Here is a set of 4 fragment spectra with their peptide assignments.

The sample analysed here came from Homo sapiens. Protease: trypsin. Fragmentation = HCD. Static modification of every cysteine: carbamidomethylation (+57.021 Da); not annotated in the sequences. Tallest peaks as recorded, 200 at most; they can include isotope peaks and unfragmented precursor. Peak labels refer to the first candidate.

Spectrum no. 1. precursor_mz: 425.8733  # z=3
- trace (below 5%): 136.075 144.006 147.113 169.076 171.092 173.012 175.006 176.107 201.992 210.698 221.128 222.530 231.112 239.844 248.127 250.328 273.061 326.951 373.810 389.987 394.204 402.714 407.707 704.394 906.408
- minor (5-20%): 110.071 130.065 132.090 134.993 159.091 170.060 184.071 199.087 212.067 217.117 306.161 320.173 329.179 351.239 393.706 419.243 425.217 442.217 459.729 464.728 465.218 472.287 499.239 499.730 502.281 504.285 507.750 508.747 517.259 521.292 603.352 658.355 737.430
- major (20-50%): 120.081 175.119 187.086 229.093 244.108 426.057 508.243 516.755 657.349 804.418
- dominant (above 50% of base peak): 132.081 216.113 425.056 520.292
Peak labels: {"110.071": "Imm-H", "120.081": "Imm-F", "159.091": "Imm-W", "175.119": "y1+", "216.113": "a2+", "217.117": "a2+ iso1", "229.093": "int NN", "244.108": "b2+", "306.161": "y2+", "320.173": "y5-H2O++", "329.179": "y5++", "393.706": "y6-H2O++", "394.204": "y6-H2O++ iso1", "402.714": "y6++", "419.243": "y3+", "502.281": "y4-H2O+", "507.750": "y8-H2O++", "508.243": "y8-NH3++", "508.747": "y8-NH3++ iso1", "516.755": "y8++", "517.259": "y8++ iso1", "520.292": "y4+", "521.292": "y4+ iso1", "657.349": "y5+", "658.355": "y5+ iso1", "804.418": "y6+"}
ID: GWNNFHTIMR, 99%
Modifications: none; Theoretical neutral mass: 1274.5979 Da; Protein's organism: Homo sapiens; Order not shown by the fragments: G1-W2

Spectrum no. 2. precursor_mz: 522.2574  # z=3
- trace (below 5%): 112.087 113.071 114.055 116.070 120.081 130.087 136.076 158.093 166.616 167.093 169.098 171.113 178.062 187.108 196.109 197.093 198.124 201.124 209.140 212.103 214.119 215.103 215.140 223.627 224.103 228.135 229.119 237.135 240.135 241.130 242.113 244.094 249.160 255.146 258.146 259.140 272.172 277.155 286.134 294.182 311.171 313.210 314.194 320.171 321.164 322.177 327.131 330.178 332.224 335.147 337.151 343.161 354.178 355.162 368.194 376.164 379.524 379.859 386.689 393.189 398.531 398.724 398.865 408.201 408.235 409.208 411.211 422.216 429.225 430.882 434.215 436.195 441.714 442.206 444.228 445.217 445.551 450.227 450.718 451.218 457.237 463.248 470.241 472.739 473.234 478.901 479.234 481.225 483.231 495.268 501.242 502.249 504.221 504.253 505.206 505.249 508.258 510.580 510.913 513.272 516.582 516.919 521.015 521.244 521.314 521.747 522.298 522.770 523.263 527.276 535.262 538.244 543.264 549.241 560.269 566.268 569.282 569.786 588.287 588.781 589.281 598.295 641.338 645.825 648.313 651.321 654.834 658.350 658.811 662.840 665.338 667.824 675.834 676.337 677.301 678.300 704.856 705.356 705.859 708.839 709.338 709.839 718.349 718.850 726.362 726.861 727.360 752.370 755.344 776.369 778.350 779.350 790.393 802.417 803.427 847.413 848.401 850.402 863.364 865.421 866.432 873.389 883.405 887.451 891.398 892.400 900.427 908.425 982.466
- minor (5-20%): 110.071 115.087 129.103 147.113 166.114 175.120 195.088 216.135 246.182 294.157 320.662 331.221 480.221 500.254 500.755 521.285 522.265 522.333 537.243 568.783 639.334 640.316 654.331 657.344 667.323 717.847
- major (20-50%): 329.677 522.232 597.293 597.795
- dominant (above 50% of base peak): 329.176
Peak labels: {"110.071": "Imm-H", "112.087": "Imm-R-NH3", "158.093": "y1-NH3+", "166.114": "y2++", "166.616": "y2++ iso1", "167.093": "int GH-CO", "175.120": "y1+", "195.088": "int GH", "209.140": "int HV-CO", "212.103": "int PN", "223.627": "y3++", "228.135": "int VQ", "237.135": "int HV", "244.094": "int QD", "294.157": "int GHV", "313.210": "y2-H2O+", "314.194": "y2-NH3+", "320.171": "y5-H2O++", "320.662": "y5-NH3++", "321.164": "y5-NH3++ iso1", "327.131": "int DPN", "329.176": "y5++", "329.677": "y5++ iso1", "330.178": "y5++ iso2", "331.221": "y2+", "332.224": "y2+ iso1", "343.161": "int VQD", "386.689": "y6++", "398.531": "y10+++", "398.865": "y10+++ iso1", "411.211": "b4-H2O+", "422.216": "int GHVQ", "429.225": "b4+", "441.714": "y7-H2O++", "442.206": "y7-NH3++", "450.718": "y7++", "451.218": "y7++ iso1", "480.221": "int HVQD", "481.225": "int HVQD iso1", "483.231": "int PNDR", "500.254": "y8++", "500.755": "y8++ iso1", "516.582": "prec-NH3+++", "516.919": "prec-NH3+++ iso1", "522.265": "prec+++", "543.264": "y4-NH3+", "560.269": "b10++", "568.783": "y9++", "569.282": "y9++ iso1", "569.786": "y9++ iso2", "588.287": "y10-H2O++", "588.781": "y10-NH3++", "589.281": "y10-NH3++ iso1", "597.293": "y10++", "597.795": "y10++ iso1", "598.295": "y10++ iso2", "639.334": "y5-H2O+", "640.316": "y5-NH3+", "657.344": "y5+", "658.350": "y5+ iso1", "755.344": "y6-NH3+", "883.405": "y7-NH3+", "900.427": "y7+", "982.466": "y8-NH3+"}
ID: (carb)-ATRGHVQDPNDRR, 90%
Modifications: carbamylation on the N-terminus; Theoretical neutral mass: 1563.7614 Da; Protein's organism: Homo sapiens; Order not shown by the fragments: A1-R3, P9-N10

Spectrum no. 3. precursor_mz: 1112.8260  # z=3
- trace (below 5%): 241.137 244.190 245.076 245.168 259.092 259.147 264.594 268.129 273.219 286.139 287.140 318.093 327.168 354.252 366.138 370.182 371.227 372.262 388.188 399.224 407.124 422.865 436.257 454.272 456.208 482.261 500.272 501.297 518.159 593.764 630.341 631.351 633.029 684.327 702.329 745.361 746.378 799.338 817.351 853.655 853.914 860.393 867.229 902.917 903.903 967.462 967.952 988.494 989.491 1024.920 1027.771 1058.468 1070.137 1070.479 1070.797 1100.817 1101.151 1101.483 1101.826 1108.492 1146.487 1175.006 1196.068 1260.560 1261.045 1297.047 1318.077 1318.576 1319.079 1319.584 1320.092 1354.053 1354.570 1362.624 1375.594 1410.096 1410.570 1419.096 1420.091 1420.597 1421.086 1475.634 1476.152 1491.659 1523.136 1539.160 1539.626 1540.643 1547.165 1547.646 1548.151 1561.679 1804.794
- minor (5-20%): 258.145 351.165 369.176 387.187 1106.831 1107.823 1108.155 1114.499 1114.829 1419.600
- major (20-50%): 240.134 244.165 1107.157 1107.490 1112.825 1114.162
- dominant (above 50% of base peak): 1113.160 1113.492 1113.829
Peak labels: {"240.134": "b2-H2O+", "241.137": "b2-H2O+ iso1", "244.165": "y2+", "245.076": "int DE", "245.168": "y2+ iso1", "258.145": "b2+", "259.092": "int EE", "259.147": "b2+ iso1", "318.093": "int SDD", "354.252": "y3-H2O+", "369.176": "b3-H2O+", "370.182": "b3-H2O+ iso1", "371.227": "int KEI", "372.262": "y3+", "387.187": "b3+", "388.188": "b3+ iso1", "482.261": "b4-H2O+", "500.272": "b4+", "501.297": "y4+", "630.341": "y5+", "684.327": "b6-H2O+", "702.329": "b6+", "745.361": "y6+", "799.338": "b7-H2O+", "817.351": "b7+", "860.393": "y7+", "902.917": "y15++", "988.494": "y8+", "989.491": "y8+ iso1", "1106.831": "prec-H2O+++", "1107.157": "prec-NH3+++", "1107.490": "prec-NH3+++ iso1", "1107.823": "prec-NH3+++ iso2", "1108.155": "prec-NH3+++ iso3", "1112.825": "prec+++", "1113.160": "prec+++ iso1", "1113.492": "prec+++ iso2", "1113.829": "prec+++ iso3", "1146.487": "b10+", "1175.006": "b20++", "1260.560": "y21++", "1318.077": "y22++", "1318.576": "y22++ iso1", "1319.079": "y22++ iso2", "1319.584": "y22++ iso3", "1354.053": "b23++", "1375.594": "y23++", "1410.096": "b24-NH3++", "1410.570": "y24-NH3++", "1419.096": "y24++", "1419.600": "y24++ iso1", "1420.091": "y24++ iso2", "1420.597": "y24++ iso3", "1475.634": "y25++", "1547.165": "b26++", "1804.794": "y15+"}
ID: EKEISDDEAEEEKGEKEEEDKDDEEKPK, 99%
Modifications: none; Theoretical neutral mass: 3335.4536 Da; Protein's organism: Homo sapiens; Order not shown by the fragments: E1-K2, E8-E10, E11-K13, G14-D20, P27-K28

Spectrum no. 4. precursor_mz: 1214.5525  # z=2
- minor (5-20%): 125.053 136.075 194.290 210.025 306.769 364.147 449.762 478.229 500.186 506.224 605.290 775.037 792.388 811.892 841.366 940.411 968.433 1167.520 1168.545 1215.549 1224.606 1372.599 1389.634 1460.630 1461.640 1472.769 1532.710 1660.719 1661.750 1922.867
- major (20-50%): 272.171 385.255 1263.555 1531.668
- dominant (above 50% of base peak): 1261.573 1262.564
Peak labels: {"136.075": "Imm-Y", "272.171": "y2+", "364.147": "int YEA", "385.255": "y3+", "478.229": "a5+", "506.224": "b5+", "605.290": "b6+", "792.388": "y6+", "968.433": "b9+", "1167.520": "b11+", "1261.573": "y10+", "1372.599": "y11-NH3+", "1389.634": "y11+", "1922.867": "y16+"}
ID: VGQ(deam)GYVYEAAQPEQDEYDIPR, 90%
Modifications: deamidation on Q3; Theoretical neutral mass: 2427.0866 Da; Protein's organism: Homo sapiens; Order not shown by the fragments: V1-Y5, Y7-A9, P12-D15, E16-D18, P20-R21